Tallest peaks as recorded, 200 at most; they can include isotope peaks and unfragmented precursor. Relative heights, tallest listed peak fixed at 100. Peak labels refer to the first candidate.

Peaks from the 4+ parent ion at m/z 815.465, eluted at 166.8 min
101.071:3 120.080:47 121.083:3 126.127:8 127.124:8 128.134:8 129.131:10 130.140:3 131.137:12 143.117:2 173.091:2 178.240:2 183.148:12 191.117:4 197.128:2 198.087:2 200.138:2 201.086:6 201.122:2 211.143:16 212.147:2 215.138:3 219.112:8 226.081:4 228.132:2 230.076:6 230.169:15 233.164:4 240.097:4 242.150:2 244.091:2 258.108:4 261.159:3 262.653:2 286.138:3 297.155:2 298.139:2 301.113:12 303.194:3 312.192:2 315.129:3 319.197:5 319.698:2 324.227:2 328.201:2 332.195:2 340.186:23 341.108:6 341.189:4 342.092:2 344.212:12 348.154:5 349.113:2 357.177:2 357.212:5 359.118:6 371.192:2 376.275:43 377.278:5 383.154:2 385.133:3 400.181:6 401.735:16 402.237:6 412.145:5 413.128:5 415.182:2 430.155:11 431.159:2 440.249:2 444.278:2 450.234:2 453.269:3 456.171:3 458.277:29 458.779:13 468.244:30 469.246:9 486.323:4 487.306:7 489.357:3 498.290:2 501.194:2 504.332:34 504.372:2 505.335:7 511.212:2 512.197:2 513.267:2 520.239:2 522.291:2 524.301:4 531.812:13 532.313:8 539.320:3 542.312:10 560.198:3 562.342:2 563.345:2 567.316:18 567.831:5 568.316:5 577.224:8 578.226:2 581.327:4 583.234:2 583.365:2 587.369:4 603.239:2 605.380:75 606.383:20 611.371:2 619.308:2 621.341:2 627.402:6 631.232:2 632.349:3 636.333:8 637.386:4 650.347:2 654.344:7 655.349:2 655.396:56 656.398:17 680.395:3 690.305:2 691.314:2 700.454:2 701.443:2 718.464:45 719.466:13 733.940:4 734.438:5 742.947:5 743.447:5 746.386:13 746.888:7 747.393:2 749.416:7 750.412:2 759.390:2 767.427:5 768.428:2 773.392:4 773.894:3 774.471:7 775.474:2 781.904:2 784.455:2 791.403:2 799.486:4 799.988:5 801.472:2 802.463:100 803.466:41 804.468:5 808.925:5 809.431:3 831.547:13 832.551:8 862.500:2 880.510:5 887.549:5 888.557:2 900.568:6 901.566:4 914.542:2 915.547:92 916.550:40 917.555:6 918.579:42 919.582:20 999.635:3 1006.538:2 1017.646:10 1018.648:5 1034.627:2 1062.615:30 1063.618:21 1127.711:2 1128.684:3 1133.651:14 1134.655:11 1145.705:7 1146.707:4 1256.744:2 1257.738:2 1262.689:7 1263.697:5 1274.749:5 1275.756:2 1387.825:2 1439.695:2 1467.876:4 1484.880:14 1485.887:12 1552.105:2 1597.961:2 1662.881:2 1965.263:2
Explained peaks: y1 (376.28); y2 (504.33); y3 (605.38); y3++ (303.19); y4 (718.46); y5 (831.55); y6 (918.58); y7 (1017.65); y8 (1145.71); y9 (1274.75); y10 (1387.83); y11 (1484.88); y11++ (742.95); y12 (1597.96); y12++ (799.49); b1 (344.21); b3 (542.31); b4 (655.40); b5 (802.46); b6 (915.55); b7 (1062.62); b8 (1133.65); b9 (1262.69); y2-H2O (486.32); y2-NH3 (487.31); y3-H2O (587.37); y4-H2O (700.45); y4-NH3 (701.44); y6-H2O (900.57); y7-H2O (999.64); y8-NH3 (1128.68); y9-H2O (1256.74); y11-H2O++ (733.94); y11-NH3++ (734.44); b3-H2O (524.30); b4-H2O (637.39); b5-H2O (784.46); a4 (627.40); a5 (774.47); a6 (887.55); internal-AE-CO (173.09); internal-IP-CO (183.15); internal-FA-CO (191.12); internal-TL-H2O (197.13); internal-QV-CO (200.14); internal-AE (201.09); internal-SL (201.12); internal-IP (211.14); internal-TL (215.14); internal-FA (219.11); internal-EN-H2O (226.08); internal-QV (228.13); internal-ND (230.08); internal-LF-CO (233.16); internal-EQ-H2O (240.10); internal-EN (244.09); internal-EQ (258.11); internal-LF (261.16); internal-DAV (286.14); internal-NDA (301.11); internal-PTL (312.19); internal-AEN (315.13); internal-IPL (324.23); internal-IFA (332.20); internal-PLE (340.19); internal-END-H2O (341.11); internal-FAE (348.15); internal-EQV (357.18); internal-END (359.12); internal-LEQ (371.19); internal-NDAV (400.18); internal-AEND (430.16); internal-IPLE (453.27); internal-PLEQ (468.24); internal-PLEQVS (654.34); immonium Q (101.07); immonium F (120.08); cleaved tag (230.17); tag reporter (126.13); tag reporter (127.12); tag reporter (128.13); tag reporter (129.13); tag reporter (130.14); tag reporter (131.14); immonium F isotope (121.08); internal-IP isotope (212.15); internal-PLE isotope (341.19); y1 isotope (377.28); internal-AEND isotope (431.16); internal-PLEQ isotope (469.25); y2 isotope (505.34); y3 isotope (606.38); internal-PLEQVS isotope (655.35); b4 isotope (656.40); y4 isotope (719.47); y11++ isotope (743.45); a5 isotope (775.47); y12++ isotope (799.99); b5 isotope (803.47); b5 2nd isotope (804.47); y5 isotope (832.55); a6 isotope (888.56); y6-H2O isotope (901.57); b6 isotope (916.55); b6 2nd isotope (917.56); y6 isotope (919.58); y7 isotope (1018.65); b7 isotope (1063.62); b8 isotope (1134.66); y8 isotope (1146.71); y9-H2O isotope (1257.74); b9 isotope (1263.70); y9 isotope (1275.76); y11 isotope (1485.89)
Peptide: [TMT6plex]-NPTLFIFAENDAVIPLEQVSLLTQK[TMT6plex] - almost certain, 99%
Theoretical neutral mass: 3257.8317 Da; Intensity explained: 80%; Backbone bonds with an ion: 20 of 24; Species: Felis catus; Precursor neutral mass: 3257.831 Da; Order not fixed by the main ion series: P2-T3, N10-V13

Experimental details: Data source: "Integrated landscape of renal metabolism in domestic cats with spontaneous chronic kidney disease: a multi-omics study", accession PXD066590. Sample: Felis catus. Experimental condition: material: kidney cortex. Protein cleavage by trypsin. Mass spectrometer: Orbitrap Fusion Lumos.